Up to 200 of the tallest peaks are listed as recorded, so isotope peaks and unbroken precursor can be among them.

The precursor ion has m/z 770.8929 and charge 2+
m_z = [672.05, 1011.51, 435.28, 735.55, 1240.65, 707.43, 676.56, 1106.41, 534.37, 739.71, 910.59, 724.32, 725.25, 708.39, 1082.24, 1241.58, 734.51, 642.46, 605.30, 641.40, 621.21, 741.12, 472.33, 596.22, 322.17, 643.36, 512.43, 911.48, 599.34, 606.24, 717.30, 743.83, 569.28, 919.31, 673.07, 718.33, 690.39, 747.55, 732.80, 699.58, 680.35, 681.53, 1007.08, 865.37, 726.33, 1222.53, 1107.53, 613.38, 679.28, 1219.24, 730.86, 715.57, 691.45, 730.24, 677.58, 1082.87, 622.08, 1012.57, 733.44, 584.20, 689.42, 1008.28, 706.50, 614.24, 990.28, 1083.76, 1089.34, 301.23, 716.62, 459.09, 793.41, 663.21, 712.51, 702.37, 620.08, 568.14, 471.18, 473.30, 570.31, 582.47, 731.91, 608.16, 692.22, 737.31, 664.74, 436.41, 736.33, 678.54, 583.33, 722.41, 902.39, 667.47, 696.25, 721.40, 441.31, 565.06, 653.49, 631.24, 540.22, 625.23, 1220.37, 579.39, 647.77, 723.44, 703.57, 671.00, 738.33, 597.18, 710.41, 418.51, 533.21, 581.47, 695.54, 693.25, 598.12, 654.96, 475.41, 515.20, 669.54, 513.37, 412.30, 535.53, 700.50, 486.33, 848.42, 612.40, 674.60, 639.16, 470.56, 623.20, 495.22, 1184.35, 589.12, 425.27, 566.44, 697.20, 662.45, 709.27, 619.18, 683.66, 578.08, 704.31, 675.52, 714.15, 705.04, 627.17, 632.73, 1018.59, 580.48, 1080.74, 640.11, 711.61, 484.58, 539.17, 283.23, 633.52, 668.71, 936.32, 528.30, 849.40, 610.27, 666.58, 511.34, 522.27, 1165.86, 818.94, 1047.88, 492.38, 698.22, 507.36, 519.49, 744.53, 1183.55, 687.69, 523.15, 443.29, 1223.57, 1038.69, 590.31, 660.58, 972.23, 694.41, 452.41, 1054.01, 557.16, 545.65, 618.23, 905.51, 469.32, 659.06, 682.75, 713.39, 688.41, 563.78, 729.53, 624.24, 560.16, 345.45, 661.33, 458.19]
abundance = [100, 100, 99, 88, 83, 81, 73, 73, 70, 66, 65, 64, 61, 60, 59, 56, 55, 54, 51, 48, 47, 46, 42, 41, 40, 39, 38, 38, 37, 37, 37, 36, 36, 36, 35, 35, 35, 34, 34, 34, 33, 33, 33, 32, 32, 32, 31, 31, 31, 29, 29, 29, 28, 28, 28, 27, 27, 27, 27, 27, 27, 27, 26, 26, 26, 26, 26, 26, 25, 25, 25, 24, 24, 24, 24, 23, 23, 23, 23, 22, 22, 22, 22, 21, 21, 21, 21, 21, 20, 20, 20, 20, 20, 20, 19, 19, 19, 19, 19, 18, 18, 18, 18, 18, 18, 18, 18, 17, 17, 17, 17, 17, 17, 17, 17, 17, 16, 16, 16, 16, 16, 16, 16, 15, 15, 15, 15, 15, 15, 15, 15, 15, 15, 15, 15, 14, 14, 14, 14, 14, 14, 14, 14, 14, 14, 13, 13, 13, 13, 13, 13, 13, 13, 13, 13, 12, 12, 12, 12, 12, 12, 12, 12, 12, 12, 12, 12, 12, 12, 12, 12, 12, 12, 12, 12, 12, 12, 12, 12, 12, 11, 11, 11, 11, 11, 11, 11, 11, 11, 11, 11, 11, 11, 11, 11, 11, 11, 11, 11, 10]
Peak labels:
- 322.17: y2+ +FR
- 435.28: y3+ +L
- 534.37: y4+ +V
- 605.30: y5+ +A
- 676.56: y6+ +A
- 747.55: y7+ +A
- 910.59: y8+ +Y
- 1011.51: y9+ +T
- 1183.55: y11+ +TA
- 1240.65: y12+ +G
- 301.23: b2+ +[Carbamidomethyl]-NE
- 459.09: b4+ +GT
- 631.24: b6+ +AT
- 865.37: b8+ +YA
- 936.32: b9+ +A
- 1106.41: b11+ +AV
- 436.41: y3+ isotope
- 535.53: y4+ isotope
- 677.58: y6+ isotope
- 911.48: y8+ isotope
- 1012.57: y9+ isotope
- 1107.53: b11+ isotope
- 1241.58: y12+ isotope
Leading candidate: [Carbamidomethyl]-NEGTATYAAAVLFR
Match probability: 60%
Also possible: NE[Carbamidomethyl]GTATYAAAVLFR, probability 10%; anything else, probability 30%
Neutral mass: 1539.771 Da

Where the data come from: The sample was taken from Mus musculus. Conditions of this sample: material: heart ventricle lysate; treatment: no antibody (beads only). Protease for the digest: trypsin. Instrument and fragmentation method: LTQ Orbitrap Discovery, CID. Fragment m/z values are accurate only to about 0.5.